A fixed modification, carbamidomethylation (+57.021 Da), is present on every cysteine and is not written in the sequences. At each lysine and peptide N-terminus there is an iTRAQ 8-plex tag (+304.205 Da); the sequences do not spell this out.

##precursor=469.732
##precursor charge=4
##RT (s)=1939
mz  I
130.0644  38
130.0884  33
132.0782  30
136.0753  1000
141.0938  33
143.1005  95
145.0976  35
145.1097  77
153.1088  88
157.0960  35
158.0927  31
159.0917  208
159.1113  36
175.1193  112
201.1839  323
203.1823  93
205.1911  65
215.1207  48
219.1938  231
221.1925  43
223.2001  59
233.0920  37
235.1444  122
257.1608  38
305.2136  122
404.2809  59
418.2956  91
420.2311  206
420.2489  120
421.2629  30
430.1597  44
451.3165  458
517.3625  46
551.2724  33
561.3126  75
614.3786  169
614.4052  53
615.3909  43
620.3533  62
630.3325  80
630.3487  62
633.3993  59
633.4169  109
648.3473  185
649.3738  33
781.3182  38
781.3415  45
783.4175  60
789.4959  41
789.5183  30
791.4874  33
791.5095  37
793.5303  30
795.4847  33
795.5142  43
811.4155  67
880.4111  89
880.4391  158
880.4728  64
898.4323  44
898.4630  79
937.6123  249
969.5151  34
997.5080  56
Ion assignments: {"159.0917": "W immonium", "305.2136": "cleaved tag", "451.3165": "y1", "551.2724": "b2", "781.3415": "b4"}
Top candidate: DMDDEESWIK [fairly high, 90%]
Explained intensity: 14% | Bond coverage: 3 of 9 | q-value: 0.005 | Species: Felis catus | Residues the ladder does not order: D1-M2, E5-I9

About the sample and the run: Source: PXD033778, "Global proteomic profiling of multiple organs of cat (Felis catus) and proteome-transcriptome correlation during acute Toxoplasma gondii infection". Organism of origin: Felis catus. Sample details: time: 7 days post-infection. Digestion enzyme: trypsin. Run on TripleTOF 5600.